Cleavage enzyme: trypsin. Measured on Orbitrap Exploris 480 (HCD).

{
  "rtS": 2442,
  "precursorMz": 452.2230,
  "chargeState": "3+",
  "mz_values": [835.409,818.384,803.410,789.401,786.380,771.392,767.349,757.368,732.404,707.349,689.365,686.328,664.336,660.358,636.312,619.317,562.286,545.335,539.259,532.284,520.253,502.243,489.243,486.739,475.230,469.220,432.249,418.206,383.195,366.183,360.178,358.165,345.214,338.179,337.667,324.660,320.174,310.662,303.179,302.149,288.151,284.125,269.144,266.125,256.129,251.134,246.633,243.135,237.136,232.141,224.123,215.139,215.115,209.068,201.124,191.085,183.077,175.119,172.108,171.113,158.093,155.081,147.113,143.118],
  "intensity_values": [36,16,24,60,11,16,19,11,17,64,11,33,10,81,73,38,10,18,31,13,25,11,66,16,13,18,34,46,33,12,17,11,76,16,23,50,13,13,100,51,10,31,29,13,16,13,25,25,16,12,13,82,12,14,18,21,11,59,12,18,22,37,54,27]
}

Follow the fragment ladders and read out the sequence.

Precursor m/z 452.2230, charge 3+, neutral mass 1353.647 Da.

Starting from water plus a proton (19.018), the y series reads from the C-terminus:
y1 175.119: +156.101 = R
y2 232.141: +57.022 = G
y3 303.179: +71.038 = A
y4 418.206: +115.027 = D
y5 489.243: +71.037 = A
y6 636.312: +147.069 = F
y7 707.349: +71.037 = A
y8 835.409: +128.060 = Q
Remaining mass between the last y ion and MH+: 519.25 = a stretch of undetermined residues

The b-ion series, read from the N-terminus, with a start of 1.007 (one proton):
b1 155.081: +154.074 = P with the terminal +57.02
b2 284.125: +129.044 = E
b3 383.195: +99.070 = V
b4 520.253: +137.058 = H

The spectrum matches (cam)-PEVHQAFADAGR, whose calculated mass is 1353.643 Da.

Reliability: 0.85
Fragment matches:
155.081 → b1
158.093 → y1-17
175.119 → y1
215.115 → y2-17
232.141 → y2
237.136 → int. VH
256.129 → a2
266.125 → int. HQ
284.125 → b2
303.179 → y3
324.660 → b5^2
360.178 → b6^2
383.195 → b3
418.206 → y4
486.739 → y9^2
489.243 → y5
502.243 → b4-18
520.253 → b4
636.312 → y6
707.349 → y7
818.384 → y8-17
835.409 → y8